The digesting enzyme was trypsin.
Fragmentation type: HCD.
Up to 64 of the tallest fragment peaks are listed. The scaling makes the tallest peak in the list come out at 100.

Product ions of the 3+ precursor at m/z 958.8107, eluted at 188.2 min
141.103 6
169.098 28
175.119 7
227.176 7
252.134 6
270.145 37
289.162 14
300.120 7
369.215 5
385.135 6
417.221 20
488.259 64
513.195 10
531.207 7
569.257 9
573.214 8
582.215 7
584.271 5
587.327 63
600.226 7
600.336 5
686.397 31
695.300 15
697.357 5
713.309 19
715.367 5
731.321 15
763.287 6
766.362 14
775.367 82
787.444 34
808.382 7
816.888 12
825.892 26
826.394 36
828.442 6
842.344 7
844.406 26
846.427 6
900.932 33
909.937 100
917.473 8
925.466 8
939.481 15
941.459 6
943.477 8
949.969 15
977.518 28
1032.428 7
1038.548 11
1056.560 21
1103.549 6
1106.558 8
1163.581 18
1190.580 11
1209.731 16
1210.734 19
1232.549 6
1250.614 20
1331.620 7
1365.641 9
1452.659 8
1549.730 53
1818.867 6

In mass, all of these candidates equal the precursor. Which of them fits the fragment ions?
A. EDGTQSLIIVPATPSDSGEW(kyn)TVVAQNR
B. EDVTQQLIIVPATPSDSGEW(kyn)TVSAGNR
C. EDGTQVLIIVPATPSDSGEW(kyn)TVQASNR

A, that is, EDGTQSLIIVPATPSDSGEW(kyn)TVVAQNR. Matched b and y ions per candidate: 21 for A, 4 for B and 3 for C.

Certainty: 90%
Peaks accounted for: int(PA-CO) at 141.103 | int(PA) at 169.098 | y1 at 175.119 | int(LI) at 227.176 | int(PAT-H2O) at 252.134 | int(PAT) at 270.145 | y2 at 289.162 | int(PSD) at 300.120 | int(VPAT) at 369.215 | b4-H2O at 385.135 | y3 at 417.221 | y4 at 488.259 | b5-H2O at 513.195 | b5 at 531.207 | int(PATPSD) at 569.257 | int(PSDSGE) at 573.214 | y5 at 587.327 | b6-H2O at 600.226 | y6 at 686.397 | b7-H2O at 713.309 | b7 at 731.321 | y14-H2O^2 at 766.362 | y14^2 at 775.367 | y7 at 787.444 | y15-H2O^2 at 816.888 | y15^2 at 825.892 | b8-H2O at 826.394 | b8 at 844.406 | y17-H2O^2 at 900.932 | y17^2 at 909.937 | b9-H2O at 939.481 | y8 at 977.518 | b10-H2O at 1038.548 | b10 at 1056.560 | y9 at 1106.558 | y10 at 1163.581 | y11 at 1250.614 | y12 at 1365.641 | y14 at 1549.730 | y17 at 1818.867